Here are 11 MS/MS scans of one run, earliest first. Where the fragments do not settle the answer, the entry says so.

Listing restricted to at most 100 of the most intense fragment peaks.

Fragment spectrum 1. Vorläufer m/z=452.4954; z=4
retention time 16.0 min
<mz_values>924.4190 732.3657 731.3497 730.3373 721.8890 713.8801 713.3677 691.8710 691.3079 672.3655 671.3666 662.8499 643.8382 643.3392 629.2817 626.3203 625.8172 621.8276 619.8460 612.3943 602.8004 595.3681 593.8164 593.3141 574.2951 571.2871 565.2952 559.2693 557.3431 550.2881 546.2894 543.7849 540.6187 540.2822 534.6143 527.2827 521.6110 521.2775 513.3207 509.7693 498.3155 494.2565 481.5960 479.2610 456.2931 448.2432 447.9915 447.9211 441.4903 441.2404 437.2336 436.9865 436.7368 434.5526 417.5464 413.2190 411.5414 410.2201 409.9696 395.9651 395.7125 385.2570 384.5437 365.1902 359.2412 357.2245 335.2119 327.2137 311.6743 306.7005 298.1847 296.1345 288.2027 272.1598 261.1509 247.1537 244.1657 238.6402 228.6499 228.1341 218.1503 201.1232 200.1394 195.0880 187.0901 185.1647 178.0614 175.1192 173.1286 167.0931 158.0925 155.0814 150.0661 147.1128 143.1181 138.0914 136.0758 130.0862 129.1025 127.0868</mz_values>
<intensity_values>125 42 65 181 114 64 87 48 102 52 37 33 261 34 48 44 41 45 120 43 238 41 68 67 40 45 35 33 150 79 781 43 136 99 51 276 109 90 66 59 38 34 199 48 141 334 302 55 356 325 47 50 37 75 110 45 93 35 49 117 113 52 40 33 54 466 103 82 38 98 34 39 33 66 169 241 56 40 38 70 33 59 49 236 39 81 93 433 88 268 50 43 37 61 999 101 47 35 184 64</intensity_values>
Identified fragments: no ion series assigned
Assignment: unknown

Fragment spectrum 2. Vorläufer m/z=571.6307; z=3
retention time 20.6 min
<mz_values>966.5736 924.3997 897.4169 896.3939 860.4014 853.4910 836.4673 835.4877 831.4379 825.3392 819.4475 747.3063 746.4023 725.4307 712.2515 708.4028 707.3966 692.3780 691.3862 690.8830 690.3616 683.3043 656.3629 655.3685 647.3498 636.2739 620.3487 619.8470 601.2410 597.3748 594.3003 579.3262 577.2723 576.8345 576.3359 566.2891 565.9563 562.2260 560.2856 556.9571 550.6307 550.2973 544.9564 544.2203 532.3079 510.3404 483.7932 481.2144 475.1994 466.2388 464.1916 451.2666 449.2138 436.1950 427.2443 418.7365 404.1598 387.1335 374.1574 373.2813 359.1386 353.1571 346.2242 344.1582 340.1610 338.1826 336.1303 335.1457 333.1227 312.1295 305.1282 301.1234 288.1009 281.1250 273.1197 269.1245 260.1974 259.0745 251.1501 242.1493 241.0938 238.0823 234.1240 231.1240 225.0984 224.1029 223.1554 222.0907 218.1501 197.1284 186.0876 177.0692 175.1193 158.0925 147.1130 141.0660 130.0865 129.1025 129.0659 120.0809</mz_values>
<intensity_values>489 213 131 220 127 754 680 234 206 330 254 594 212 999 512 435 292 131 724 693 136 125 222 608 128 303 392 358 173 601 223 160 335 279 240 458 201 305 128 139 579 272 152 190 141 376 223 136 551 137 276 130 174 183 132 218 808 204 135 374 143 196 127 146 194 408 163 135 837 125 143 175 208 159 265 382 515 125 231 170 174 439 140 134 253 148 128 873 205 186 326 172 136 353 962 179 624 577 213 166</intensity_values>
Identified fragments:
m/z 129.1025: y1-H2O
m/z 130.0865: y1-NH3
m/z 147.1130: y1
m/z 158.0925: int. GQ-CO
m/z 177.0692: a1
m/z 186.0876: int. GQ
m/z 223.1554: int. HL-CO
m/z 225.0984: int. SH
m/z 242.1493: int. QL
m/z 251.1501: int. HL
m/z 260.1974: y2
m/z 269.1245: b2-CH4SO
m/z 273.1197: int. SGQ
m/z 305.1282: a2
m/z 333.1227: b2
m/z 335.1457: int. QSH-H2O
m/z 338.1826: int. SHL
m/z 340.1610: b3-CH4SO
m/z 344.1582: int. QQS
m/z 353.1571: int. QSH
m/z 373.2813: y3
m/z 387.1335: b3-NH3
m/z 404.1598: b3
m/z 418.7365: y7-NH3++
m/z 427.2443: y7++
m/z 451.2666: int. SHLL
m/z 466.2388: int. QSHL
m/z 475.1994: b4
m/z 481.2144: int. QQSH
m/z 483.7932: y8++
m/z 510.3404: y4
m/z 544.2203: b5-H2O
m/z 550.2973: parent-CH4SO+++
m/z 562.2260: b5
m/z 565.9563: parent-NH3+++
m/z 576.3359: y10++
m/z 576.8345: y10++ isotope
m/z 597.3748: y5
m/z 601.2410: b6-H2O
m/z 619.8470: y11++
m/z 620.3487: y11++ isotope
m/z 655.3685: y12++
m/z 690.8830: y13++
m/z 691.3862: y13++ isotope
m/z 708.4028: y6-NH3
m/z 725.4307: y6
m/z 746.4023: y14-NH3++
m/z 747.3063: b7
m/z 835.4877: y7-H2O
m/z 836.4673: y7-NH3
m/z 853.4910: y7
m/z 860.4014: b8
m/z 966.5736: y8
Assignment: [+57.0215]-M[+15.9949]QAASGQLQQSHLLK
Certainty: 0.65

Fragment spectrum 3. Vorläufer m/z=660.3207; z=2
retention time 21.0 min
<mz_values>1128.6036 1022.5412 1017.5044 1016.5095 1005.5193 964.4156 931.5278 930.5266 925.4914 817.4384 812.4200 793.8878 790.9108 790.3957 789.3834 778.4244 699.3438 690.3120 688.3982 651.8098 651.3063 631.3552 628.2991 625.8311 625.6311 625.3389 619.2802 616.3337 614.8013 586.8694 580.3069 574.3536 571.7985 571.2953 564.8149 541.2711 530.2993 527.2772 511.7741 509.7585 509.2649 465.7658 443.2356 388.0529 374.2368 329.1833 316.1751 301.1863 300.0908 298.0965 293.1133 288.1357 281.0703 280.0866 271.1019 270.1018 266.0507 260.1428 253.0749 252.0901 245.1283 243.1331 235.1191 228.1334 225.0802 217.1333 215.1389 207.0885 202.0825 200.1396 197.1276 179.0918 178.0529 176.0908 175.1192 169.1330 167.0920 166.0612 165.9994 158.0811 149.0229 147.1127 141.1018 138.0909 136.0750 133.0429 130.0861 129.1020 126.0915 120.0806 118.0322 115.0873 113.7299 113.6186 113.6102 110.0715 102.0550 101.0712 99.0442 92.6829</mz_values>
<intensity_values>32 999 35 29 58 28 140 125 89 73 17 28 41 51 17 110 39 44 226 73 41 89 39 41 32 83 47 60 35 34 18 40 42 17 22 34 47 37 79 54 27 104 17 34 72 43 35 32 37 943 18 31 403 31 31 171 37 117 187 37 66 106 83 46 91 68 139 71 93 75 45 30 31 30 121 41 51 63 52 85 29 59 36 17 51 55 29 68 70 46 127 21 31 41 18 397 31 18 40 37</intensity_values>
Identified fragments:
m/z 101.0712: Imm-Q
m/z 110.0715: Imm-H
m/z 120.0806: Imm-F
m/z 126.0915: Imm-K(ac)-NH3
m/z 133.0429: a1
m/z 175.1192: y1
m/z 200.1396: int. GK[+42.0106]-CO
m/z 217.1333: int. PF-CO
m/z 228.1334: int. GK[+42.0106]
m/z 235.1191: int. HP
m/z 245.1283: int. PF
m/z 270.1018: a2
m/z 280.0866: b2-H2O
m/z 298.0965: b2
m/z 316.1751: y5++
m/z 329.1833: int. TGK[+42.0106]
m/z 511.7741: y8++
m/z 530.2993: y4
m/z 571.2953: y9-H2O++
m/z 571.7985: y9-NH3++
m/z 580.3069: y9++
m/z 631.3552: y5
m/z 651.3063: parent-H2O++
m/z 651.8098: parent-NH3++
m/z 778.4244: y6
m/z 925.4914: y7
m/z 1005.5193: y8-NH3
m/z 1022.5412: y8
Assignment: C[+57.0215]HPFFTGK[+42.0106]QR
Certainty: 0.90
Mass error: +2.1 ppm | Stretches of unproven order: G7-Q9

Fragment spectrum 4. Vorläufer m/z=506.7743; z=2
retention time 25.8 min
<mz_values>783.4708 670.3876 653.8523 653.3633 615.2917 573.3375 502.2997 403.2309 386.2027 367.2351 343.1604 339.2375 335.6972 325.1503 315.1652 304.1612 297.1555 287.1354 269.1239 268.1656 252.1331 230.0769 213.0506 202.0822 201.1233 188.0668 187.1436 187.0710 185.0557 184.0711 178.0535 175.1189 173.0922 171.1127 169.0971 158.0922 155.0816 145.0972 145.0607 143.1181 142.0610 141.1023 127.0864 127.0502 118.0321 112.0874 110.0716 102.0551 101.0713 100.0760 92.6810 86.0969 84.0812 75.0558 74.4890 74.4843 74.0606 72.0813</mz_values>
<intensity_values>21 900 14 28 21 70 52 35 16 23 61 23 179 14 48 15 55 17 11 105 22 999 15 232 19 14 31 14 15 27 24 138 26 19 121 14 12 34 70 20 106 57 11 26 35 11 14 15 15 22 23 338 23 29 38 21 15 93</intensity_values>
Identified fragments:
m/z 72.0813: Imm-V
m/z 86.0969: Imm-L/I
m/z 102.0551: Imm-E
m/z 112.0874: Imm-R-NH3
m/z 141.1023: int. PA-CO
m/z 143.1181: int. GI-CO
m/z 145.0607: a1
m/z 158.0922: y1-NH3
m/z 169.0971: int. PA
m/z 171.1127: int. GI
m/z 175.1189: y1
m/z 202.0822: a2
m/z 230.0769: b2
m/z 268.1656: int. GIP
m/z 287.1354: y2-NH3
m/z 304.1612: y2
m/z 315.1652: a3
m/z 325.1503: b3-H2O
m/z 335.6972: y6++
m/z 343.1604: b3
m/z 367.2351: int. PAVV
m/z 386.2027: y3-NH3
m/z 403.2309: y3
m/z 502.2997: y4
m/z 573.3375: y5
m/z 653.3633: y6-NH3
m/z 670.3876: y6
m/z 783.4708: y7
Assignment: [+57.0215]-DGIPAVVER
Certainty: 0.55
Competing matches: D[+57.0215]GIPAVVER, probability 0.15

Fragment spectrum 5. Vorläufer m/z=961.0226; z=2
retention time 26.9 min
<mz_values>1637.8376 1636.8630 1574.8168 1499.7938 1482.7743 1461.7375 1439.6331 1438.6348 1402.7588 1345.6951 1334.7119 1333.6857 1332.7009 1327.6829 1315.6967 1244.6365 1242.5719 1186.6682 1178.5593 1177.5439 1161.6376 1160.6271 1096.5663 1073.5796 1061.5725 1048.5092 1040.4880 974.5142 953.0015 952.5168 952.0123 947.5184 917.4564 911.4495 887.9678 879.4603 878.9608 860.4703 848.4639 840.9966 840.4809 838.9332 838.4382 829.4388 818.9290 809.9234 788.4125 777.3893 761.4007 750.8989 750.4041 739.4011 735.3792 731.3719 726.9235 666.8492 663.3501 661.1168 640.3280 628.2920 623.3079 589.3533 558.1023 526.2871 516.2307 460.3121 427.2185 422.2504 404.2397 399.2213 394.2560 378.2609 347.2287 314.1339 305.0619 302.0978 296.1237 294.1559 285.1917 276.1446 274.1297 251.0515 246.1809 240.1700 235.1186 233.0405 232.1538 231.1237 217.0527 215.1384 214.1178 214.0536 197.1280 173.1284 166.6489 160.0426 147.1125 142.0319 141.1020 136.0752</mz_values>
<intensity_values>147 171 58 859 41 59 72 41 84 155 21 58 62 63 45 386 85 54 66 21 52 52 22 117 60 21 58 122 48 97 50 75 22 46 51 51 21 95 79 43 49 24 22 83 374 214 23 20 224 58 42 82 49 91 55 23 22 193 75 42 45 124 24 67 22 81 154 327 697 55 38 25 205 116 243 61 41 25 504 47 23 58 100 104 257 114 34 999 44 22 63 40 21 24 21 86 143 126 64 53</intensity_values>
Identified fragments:
m/z 147.1125: y1
m/z 197.1280: int. IT-H2O
m/z 214.1178: int. VN
m/z 215.1384: int. IT
m/z 235.1186: int. HP
m/z 246.1809: y2
m/z 285.1917: b2
m/z 296.1237: int. PSE-H2O
m/z 302.0978: int. GDE
m/z 314.1339: int. PSE
m/z 347.2287: y3
m/z 394.2560: a3
m/z 404.2397: b3-H2O
m/z 422.2504: b3
m/z 427.2185: int. PSEI
m/z 460.3121: y4
m/z 526.2871: int. PSEIV
m/z 589.3533: y5
m/z 640.3280: int. PSEIVN
m/z 666.8492: b12++
m/z 731.3719: b13++
m/z 735.3792: b6
m/z 750.4041: y14++
m/z 750.8989: y14++ isotope
m/z 761.4007: y7
m/z 809.9234: y15-H2O++
m/z 818.9290: y15++
m/z 829.4388: b15-H2O++
m/z 838.4382: b15++
m/z 838.9332: b15++ isotope
m/z 848.4639: b7
m/z 860.4703: y8
m/z 878.9608: b16-H2O++
m/z 879.4603: b16-NH3++
m/z 887.9678: b16++
m/z 947.5184: b8
m/z 952.0123: parent-H2O++
m/z 952.5168: parent-NH3++
m/z 974.5142: y9
m/z 1061.5725: b9
m/z 1073.5796: y10
m/z 1160.6271: b10
m/z 1161.6376: b10 isotope
m/z 1186.6682: y11
m/z 1315.6967: y12
m/z 1332.7009: b12
m/z 1461.7375: b13
m/z 1482.7743: y14-NH3
m/z 1499.7938: y14
m/z 1574.8168: b14
m/z 1636.8630: y15
Assignment: VK[+57.0215]HPSEIVNVGDEITVK
Certainty: 0.55
Competing matches: [+57.0215]-VKHPSEIVNVGDEITVK, probability 0.15

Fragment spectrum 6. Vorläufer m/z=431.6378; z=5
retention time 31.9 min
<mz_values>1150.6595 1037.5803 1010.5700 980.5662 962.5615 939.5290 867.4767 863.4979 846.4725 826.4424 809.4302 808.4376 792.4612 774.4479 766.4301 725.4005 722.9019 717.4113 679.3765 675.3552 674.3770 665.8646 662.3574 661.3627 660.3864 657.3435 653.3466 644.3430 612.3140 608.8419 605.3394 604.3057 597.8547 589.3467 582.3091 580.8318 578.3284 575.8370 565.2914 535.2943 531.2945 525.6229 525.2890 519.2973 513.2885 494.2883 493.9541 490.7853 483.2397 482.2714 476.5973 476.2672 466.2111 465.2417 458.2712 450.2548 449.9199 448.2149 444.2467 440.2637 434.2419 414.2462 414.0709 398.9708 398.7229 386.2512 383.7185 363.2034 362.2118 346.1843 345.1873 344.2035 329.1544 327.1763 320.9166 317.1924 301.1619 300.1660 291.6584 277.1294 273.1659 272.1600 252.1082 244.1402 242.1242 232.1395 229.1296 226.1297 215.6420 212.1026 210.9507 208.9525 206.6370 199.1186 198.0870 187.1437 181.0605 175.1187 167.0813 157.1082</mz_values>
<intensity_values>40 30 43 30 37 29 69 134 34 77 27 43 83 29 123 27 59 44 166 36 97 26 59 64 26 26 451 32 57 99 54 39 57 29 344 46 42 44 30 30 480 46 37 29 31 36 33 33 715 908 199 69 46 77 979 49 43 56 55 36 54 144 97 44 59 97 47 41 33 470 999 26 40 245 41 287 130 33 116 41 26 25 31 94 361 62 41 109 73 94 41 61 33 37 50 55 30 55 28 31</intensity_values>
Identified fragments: no ion series assigned
Assignment: no peptide assigned

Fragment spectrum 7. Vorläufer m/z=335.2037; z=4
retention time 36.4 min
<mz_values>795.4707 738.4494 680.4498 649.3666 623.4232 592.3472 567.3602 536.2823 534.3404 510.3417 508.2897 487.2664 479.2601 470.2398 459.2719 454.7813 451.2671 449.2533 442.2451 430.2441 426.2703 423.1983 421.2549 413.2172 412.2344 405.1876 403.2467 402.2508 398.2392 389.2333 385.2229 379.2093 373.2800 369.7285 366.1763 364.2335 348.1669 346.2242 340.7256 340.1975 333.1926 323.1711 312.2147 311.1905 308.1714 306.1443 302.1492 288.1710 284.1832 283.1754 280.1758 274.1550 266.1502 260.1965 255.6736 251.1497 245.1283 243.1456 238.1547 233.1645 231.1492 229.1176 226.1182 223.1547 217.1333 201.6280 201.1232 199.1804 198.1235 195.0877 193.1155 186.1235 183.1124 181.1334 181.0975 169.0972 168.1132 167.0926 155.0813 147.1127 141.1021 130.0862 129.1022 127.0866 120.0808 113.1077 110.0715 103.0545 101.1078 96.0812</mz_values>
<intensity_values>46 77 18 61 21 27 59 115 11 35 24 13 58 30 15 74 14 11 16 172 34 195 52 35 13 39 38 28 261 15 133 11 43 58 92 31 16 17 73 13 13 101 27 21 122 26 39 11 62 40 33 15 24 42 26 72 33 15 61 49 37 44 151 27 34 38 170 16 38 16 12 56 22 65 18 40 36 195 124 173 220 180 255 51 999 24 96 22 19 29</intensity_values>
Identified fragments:
m/z 101.1078: a1
m/z 110.0715: Imm-H
m/z 120.0808: Imm-F
m/z 127.0866: int. GP-CO
m/z 129.1022: y1-H2O
m/z 130.0862: y1-NH3
m/z 147.1127: y1
m/z 155.0813: int. GP
m/z 168.1132: b2-H2O
m/z 169.0972: b2-NH3
m/z 186.1235: b2
m/z 201.1232: int. ID-CO
m/z 217.1333: int. PF-CO
m/z 229.1176: int. ID
m/z 245.1283: int. PF
m/z 260.1965: y2
m/z 266.1502: b3-NH3
m/z 280.1758: int. LH[+57.0215]-CO
m/z 283.1754: b3
m/z 284.1832: y4++
m/z 302.1492: int. GPF
m/z 308.1714: int. LH[+57.0215]
m/z 340.7256: y5++
m/z 373.2800: y3
m/z 389.2333: y6-H2O++
m/z 398.2392: y6++
m/z 402.2508: a4
m/z 412.2344: b4-H2O
m/z 413.2172: b4-NH3
m/z 421.2549: int. LH[+57.0215]L
m/z 423.1983: int. DLH[+57.0215]
m/z 430.2441: b4
m/z 454.7813: y7++
m/z 534.3404: int. LH[+57.0215]LL
m/z 536.2823: int. IDLH[+57.0215]
m/z 567.3602: y4
m/z 680.4498: y5
m/z 795.4707: y6
Assignment: KGPFIDLH[+57.0215]LLK
Certainty: 0.55
Competing matches: [+57.0215]-KGPFIDLHLLK, probability 0.25

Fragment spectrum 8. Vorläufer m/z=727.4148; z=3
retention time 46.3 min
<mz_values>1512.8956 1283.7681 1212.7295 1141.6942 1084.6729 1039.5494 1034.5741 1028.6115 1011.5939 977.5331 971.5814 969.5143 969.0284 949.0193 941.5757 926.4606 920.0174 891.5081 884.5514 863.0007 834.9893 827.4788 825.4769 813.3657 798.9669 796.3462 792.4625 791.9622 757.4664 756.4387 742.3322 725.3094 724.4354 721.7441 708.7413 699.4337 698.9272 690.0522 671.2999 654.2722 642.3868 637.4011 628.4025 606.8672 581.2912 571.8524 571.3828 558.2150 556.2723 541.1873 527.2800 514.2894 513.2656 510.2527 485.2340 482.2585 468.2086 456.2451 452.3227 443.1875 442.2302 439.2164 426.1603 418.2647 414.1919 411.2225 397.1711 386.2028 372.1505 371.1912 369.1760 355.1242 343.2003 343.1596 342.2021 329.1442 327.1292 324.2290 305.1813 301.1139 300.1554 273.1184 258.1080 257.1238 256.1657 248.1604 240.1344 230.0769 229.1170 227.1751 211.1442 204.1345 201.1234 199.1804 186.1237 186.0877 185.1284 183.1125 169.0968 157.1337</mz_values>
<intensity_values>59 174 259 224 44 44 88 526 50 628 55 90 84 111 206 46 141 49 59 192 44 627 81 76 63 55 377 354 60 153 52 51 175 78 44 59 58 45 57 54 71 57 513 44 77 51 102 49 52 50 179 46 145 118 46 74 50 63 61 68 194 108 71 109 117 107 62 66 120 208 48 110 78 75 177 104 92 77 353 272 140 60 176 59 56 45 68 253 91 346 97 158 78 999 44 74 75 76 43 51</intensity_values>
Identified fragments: no ion series assigned
Assignment: unassigned

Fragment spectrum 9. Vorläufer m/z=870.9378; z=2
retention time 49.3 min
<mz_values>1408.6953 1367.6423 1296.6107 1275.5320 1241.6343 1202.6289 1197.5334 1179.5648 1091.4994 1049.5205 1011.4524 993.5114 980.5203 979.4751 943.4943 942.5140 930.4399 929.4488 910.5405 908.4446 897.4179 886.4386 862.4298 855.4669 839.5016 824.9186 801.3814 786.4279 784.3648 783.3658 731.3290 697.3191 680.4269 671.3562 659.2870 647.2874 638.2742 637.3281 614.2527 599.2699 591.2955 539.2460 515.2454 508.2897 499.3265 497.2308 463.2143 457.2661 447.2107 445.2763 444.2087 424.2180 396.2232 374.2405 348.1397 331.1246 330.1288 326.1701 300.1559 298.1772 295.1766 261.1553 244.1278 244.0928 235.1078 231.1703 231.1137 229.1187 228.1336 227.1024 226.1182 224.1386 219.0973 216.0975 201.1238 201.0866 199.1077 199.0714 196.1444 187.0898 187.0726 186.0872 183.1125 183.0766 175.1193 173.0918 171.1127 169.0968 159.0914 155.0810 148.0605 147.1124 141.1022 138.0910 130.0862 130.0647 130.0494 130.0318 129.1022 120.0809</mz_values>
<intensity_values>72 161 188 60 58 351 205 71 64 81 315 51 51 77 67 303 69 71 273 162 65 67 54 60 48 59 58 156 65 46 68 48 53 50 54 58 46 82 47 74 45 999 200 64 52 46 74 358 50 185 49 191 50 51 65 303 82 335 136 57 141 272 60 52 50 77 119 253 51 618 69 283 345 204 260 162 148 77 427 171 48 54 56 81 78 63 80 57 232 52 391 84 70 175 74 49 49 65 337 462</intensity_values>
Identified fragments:
m/z 120.0809: Imm-F
m/z 129.1022: y1-H2O
m/z 130.0862: y1-NH3
m/z 147.1124: y1
m/z 159.0914: Imm-W
m/z 224.1386: b2-H2O
m/z 244.1278: y2-NH3
m/z 261.1553: y2
m/z 295.1766: b3-H2O
m/z 374.2405: y3
m/z 424.2180: b4-H2O
m/z 445.2763: y4
m/z 539.2460: b5
m/z 783.3658: b7
m/z 862.4298: parent-NH3++
m/z 897.4179: b8
m/z 1011.4524: b9
m/z 1197.5334: b10
m/z 1202.6289: y10
m/z 1296.6107: b11
m/z 1367.6423: b12
Assignment: QLAED[-18.0106]PFNNWVALNK
Certainty: 0.45
Competing matches: QLAE[-18.0106]DPFNNWVALNK, probability 0.35

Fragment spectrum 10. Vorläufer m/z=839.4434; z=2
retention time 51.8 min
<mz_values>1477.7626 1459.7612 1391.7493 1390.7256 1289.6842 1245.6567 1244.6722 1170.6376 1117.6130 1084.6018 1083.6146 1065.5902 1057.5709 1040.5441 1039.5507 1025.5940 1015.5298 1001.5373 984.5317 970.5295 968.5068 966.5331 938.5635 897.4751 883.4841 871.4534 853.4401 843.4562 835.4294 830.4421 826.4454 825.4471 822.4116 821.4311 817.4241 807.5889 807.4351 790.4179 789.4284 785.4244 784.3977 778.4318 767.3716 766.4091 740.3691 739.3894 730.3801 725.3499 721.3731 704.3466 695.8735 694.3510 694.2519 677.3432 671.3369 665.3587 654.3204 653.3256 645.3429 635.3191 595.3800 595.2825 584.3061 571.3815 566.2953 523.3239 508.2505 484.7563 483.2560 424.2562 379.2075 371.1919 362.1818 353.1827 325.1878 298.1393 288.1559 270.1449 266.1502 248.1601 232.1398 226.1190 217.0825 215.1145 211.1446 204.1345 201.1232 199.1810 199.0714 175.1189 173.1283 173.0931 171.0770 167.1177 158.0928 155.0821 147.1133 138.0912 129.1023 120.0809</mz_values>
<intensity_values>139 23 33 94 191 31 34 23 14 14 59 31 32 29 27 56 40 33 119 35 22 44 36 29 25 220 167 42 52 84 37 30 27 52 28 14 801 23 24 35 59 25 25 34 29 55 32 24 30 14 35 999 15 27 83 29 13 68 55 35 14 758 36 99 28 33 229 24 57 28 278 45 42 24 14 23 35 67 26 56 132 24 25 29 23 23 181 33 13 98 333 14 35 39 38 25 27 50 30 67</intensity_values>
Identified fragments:
m/z 120.0809: Imm-F
m/z 155.0821: int. AT-H2O
m/z 158.0928: y1-NH3
m/z 173.0931: int. AT
m/z 173.1283: a2
m/z 175.1189: y1
m/z 199.0714: int. SE-H2O
m/z 201.1232: b2
m/z 215.1145: y2-NH3
m/z 217.0825: int. SE
m/z 232.1398: y2
m/z 270.1449: b3-H2O
m/z 288.1559: b3
m/z 362.1818: y3-NH3
m/z 371.1919: b4-H2O
m/z 379.2075: y3
m/z 508.2505: y4
m/z 595.2825: y5
m/z 645.3429: y12++
m/z 694.3510: y6
m/z 695.8735: y13++
m/z 725.3499: b8-H2O
m/z 730.3801: y14-H2O++
m/z 739.3894: y14++
m/z 789.4284: y7-H2O
m/z 790.4179: y7-NH3
m/z 807.4351: y7
m/z 830.4421: parent-H2O++
m/z 843.4562: a9
m/z 853.4401: b9-H2O
m/z 871.4534: b9
m/z 966.5331: b10-H2O
m/z 984.5317: b10
m/z 1065.5902: b11-H2O
m/z 1083.6146: b11
m/z 1170.6376: b12
m/z 1289.6842: y12
m/z 1390.7256: y13
m/z 1459.7612: y14-H2O
m/z 1477.7626: y14
Assignment: SLSTE[-18.0106]ATAKIVSEFGR
Certainty: 0.50
Competing matches: SLSTEAT[-18.0106]AKIVSEFGR, probability 0.35

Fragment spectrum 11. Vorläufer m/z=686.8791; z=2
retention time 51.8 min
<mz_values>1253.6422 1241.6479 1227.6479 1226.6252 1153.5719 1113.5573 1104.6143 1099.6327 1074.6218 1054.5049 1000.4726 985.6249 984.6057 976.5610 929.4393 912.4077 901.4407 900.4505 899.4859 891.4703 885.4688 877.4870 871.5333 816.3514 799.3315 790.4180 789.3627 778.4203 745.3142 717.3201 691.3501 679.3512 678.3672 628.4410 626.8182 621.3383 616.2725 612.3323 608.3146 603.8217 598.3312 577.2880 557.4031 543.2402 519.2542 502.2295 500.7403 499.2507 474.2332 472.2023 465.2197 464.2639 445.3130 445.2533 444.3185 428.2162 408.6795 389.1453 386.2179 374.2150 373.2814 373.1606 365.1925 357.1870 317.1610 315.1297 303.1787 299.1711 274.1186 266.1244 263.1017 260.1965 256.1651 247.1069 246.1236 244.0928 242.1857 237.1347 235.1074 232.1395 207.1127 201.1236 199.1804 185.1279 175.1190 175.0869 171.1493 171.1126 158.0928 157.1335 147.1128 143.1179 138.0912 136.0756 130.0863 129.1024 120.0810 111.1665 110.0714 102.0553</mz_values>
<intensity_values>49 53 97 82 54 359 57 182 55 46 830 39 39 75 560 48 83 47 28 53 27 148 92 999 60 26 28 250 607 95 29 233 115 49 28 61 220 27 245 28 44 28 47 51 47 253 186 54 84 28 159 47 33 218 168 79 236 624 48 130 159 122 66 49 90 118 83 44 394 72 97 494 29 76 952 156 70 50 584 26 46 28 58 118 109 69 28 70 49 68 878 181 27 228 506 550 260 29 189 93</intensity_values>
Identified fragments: no ion series assigned
Assignment: no peptide assigned

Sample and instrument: Conditions of this sample: method: data-dependent acquisition. Protease for the digest: trypsin. Frag. method: HCD.